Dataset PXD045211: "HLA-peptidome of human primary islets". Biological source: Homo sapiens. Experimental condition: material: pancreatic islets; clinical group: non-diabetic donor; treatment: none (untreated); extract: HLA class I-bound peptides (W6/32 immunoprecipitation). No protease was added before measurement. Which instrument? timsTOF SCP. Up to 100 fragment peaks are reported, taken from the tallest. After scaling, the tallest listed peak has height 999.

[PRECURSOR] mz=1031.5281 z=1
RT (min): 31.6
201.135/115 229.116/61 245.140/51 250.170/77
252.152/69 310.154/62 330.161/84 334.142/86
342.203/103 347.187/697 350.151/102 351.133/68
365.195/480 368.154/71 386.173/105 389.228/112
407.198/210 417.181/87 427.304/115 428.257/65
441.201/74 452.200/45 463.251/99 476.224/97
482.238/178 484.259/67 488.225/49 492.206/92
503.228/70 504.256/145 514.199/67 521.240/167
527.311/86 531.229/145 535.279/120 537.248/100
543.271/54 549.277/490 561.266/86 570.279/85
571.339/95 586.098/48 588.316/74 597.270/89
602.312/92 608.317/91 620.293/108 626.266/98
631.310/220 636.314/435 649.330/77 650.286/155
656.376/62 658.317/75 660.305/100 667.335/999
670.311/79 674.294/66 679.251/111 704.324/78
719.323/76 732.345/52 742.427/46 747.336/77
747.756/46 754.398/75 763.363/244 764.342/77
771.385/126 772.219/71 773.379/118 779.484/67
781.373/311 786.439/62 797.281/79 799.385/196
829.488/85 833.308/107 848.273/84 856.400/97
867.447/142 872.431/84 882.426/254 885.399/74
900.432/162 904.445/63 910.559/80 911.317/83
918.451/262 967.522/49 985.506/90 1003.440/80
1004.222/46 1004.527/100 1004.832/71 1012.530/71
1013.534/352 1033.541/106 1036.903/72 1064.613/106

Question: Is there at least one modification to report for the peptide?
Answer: No, there is none to report.

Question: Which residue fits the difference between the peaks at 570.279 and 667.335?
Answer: Observed 97.056, residue mass 97.053, matched to proline (P).

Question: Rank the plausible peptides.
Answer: HLNPSSYTI
Confidence: 0.99
Also possible: none close

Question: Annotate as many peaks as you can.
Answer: 667.34 [y6] | 549.28 [b5] | 365.20 [b3] | 636.31 [b6] | 1013.53 [prec-H2O] | 781.37 [y7] | 882.43 [b8-H2O] | 763.36 [y7-H2O] | 799.39 [b7] | 900.43 [b8] | 771.39 [a7] | 386.17 [internal NPSS] | 608.32 [a6] | 570.28 [y5] | 872.43 [a8] | 764.34 [y7-NH3] | 649.33 [y6-H2O]

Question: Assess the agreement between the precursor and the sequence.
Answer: Theoretical m/z = 1031.5156, thus error = +12.1 ppm.

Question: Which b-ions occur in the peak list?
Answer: b3, b5, b6, b7 and b8.